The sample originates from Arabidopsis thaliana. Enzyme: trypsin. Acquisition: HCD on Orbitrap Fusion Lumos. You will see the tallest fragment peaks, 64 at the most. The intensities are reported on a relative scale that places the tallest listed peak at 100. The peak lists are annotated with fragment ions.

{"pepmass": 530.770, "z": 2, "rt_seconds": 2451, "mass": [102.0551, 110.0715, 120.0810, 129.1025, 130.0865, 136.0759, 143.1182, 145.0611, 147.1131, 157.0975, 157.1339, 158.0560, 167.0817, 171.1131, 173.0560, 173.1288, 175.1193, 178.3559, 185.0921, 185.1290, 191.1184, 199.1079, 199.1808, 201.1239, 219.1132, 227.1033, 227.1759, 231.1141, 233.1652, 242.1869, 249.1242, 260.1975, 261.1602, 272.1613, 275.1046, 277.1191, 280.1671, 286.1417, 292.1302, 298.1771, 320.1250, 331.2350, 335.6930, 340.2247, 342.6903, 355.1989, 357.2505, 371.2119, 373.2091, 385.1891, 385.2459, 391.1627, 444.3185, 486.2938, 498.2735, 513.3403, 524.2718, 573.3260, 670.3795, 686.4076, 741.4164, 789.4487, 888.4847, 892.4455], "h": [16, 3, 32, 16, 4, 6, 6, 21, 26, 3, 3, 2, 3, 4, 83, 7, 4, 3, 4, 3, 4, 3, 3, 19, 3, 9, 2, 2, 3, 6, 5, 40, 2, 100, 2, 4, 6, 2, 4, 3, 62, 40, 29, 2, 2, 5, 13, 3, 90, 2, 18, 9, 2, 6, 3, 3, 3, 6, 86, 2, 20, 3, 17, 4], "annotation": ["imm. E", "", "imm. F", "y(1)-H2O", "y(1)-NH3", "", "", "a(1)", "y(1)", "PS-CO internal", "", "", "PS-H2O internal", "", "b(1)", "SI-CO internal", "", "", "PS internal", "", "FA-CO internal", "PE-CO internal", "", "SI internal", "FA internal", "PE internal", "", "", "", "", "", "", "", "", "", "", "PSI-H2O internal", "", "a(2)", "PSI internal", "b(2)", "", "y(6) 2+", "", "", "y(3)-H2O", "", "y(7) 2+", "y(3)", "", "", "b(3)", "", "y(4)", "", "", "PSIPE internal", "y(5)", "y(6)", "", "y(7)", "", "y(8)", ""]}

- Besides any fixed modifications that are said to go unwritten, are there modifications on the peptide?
  Yes, this peptide has carbamylation on the N-terminus.

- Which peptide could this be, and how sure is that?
  - [Carbamyl]-EFAPSIPEK, 0.90